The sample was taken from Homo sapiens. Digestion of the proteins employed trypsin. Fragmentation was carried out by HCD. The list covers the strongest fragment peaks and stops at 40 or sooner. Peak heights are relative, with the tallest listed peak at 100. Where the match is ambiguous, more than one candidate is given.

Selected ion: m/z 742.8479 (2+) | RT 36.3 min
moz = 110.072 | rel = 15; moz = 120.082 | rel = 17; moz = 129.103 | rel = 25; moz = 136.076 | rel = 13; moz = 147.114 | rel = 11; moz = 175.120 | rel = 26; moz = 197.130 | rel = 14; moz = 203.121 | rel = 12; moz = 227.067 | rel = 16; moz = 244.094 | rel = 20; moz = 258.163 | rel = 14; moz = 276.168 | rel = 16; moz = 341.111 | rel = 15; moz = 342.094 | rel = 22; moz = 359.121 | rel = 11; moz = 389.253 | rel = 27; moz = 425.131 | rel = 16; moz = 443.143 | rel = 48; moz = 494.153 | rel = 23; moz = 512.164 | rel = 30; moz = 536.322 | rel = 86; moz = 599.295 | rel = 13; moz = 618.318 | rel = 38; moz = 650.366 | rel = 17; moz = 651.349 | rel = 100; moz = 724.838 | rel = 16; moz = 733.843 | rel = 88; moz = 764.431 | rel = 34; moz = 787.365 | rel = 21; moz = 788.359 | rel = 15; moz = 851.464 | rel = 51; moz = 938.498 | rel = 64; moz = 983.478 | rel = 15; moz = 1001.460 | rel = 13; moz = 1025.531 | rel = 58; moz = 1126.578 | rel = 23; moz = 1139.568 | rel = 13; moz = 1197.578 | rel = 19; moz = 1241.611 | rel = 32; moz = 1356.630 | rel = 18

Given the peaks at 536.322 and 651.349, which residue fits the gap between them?
A difference of 115.027 is observed; it matches asparagine (N) with deamidation, residue mass 115.027.

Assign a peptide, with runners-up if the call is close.
QDDTSSSIN(deam)FLTR
Certainty: 99%

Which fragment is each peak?
175.120 [y1 +R] | 276.168 [y2 +T] | 389.253 [y3 +L] | 536.322 [y4 +F] | 651.349 [y5 +N(deam)] | 764.431 [y6 +I] | 851.464 [y7 +S] | 938.498 [y8 +S] | 1025.531 [y9 +S] | 1126.578 [y10 +T] | 1241.611 [y11 +D] | 1356.630 [y12 +D] | 244.094 [b2 +QD] | 359.121 [b3 +D] | 227.067 [b2-NH3] | 341.111 [b3-H2O] | 342.094 [b3-NH3] | 443.143 [b4-NH3] | 733.843 [p-H2O^2] | 120.082 [immonium F]

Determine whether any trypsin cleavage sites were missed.
No.